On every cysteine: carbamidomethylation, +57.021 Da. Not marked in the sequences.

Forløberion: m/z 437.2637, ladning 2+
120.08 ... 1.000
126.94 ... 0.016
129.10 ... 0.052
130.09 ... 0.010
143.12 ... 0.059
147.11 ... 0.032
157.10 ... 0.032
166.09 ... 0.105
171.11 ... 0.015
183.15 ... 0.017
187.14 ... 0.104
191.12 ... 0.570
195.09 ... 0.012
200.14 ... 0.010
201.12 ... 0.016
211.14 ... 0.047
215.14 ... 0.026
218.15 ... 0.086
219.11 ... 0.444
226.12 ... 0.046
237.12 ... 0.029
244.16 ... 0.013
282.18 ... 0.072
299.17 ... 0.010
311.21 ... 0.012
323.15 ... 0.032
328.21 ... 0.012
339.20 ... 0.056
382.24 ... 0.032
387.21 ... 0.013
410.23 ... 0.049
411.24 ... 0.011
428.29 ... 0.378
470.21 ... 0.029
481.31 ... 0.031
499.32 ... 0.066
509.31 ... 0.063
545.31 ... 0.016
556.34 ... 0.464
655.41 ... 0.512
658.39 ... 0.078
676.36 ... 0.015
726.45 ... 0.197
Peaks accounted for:
147.11: y1
218.15: y2
428.29: y4
499.32: y5
556.34: y6
655.41: y7
328.21: y7²⁺
726.45: y8
219.11: b2
129.10: y1-H2O
130.09: y1-NH3
200.14: y2-H2O
201.12: y2-NH3
191.12: a2
143.12: int(AV-CO)
157.10: int(VG)
171.11: int(AV)
183.15: int(PL-CO)
211.14: int(PL)
226.12: int(GAP)
282.18: int(APL)
299.17: int(AVGA)
339.20: int(GAPL)
120.08: imm F
Shortlist:
#1 FAVGAPLAK (0.99)
Mods: none
Formula: C42H68N10O10
Theoretical neutral mass: 872.5120 Da
Precursor error: +1.0 ppm
Matched intensity: 86%
Bond coverage: 7 of 8
Precursor neutral mass: 872.513 Da
Residues whose order the peaks leave open: P6-L7

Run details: Cleaved with trypsin. The technique used to fragment the peptides was HCD.